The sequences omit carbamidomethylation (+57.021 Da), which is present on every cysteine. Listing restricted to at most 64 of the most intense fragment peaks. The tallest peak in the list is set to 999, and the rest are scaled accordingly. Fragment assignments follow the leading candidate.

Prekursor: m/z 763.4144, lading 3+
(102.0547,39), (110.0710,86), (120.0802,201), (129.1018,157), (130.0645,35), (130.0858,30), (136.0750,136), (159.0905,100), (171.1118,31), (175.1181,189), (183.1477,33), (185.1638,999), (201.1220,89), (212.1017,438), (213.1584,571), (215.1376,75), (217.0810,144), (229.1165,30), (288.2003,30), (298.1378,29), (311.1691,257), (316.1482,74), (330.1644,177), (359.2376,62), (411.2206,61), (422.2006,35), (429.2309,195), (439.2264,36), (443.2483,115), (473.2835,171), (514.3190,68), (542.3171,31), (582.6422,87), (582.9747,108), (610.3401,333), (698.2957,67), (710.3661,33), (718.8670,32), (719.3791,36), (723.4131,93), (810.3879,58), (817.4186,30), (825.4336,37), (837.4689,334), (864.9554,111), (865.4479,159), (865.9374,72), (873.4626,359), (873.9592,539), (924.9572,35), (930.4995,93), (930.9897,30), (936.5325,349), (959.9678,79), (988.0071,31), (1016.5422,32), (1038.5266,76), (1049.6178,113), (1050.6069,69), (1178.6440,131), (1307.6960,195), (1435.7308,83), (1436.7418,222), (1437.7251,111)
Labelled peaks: 102.0547 is immonium E, 110.0710 is immonium H, 175.1181 is y(1), 185.1638 is a(2), 201.1220 is internal VT, 212.1017 is internal PN, 213.1584 is b(2), 217.0810 is internal TD, 229.1165 is internal DL, 288.2003 is y(2), 298.1378 is internal VTD-H2O, 311.1691 is internal PNV, 316.1482 is internal VTD, 330.1644 is internal TDL, 359.2376 is y(3), 411.2206 is b(4)-H2O, 429.2309 is b(4), 473.2835 is y(4), 514.3190 is a(5), 542.3171 is b(5), 610.3401 is y(5), 698.2957 is internal PNVQ(deam)EE, 710.3661 is y(12)-NH3++, 718.8670 is y(12)++, 723.4131 is y(6), 825.4336 is y(14)++, 837.4689 is y(7), 864.9554 is y(15)-H2O++, 865.4479 is y(15)-NH3++, 873.9592 is y(15)++, 930.4995 is y(16)++, 936.5325 is y(8), 988.0071 is y(17)++, 1038.5266 is y(18)++, 1049.6178 is y(9), 1178.6440 is y(10), 1307.6960 is y(11), 1436.7418 is y(12)
Plausible peptides:
- LVTDLPNVQ(deam)EEIVNIHNALR (0.98)
Monoisotopic mass: 2287.2172 Da
Matched intensity: 75%
From protein: Cysteine-rich secretory protein 1 (CRISP1, P54107)
Position in protein: 33-52
Precursor neutral mass: 2287.221 Da

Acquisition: Sample species: Homo sapiens. Sample details: material: ejaculated spermatozoa. Cleavage enzyme: trypsin. Fragment ions were generated by HCD.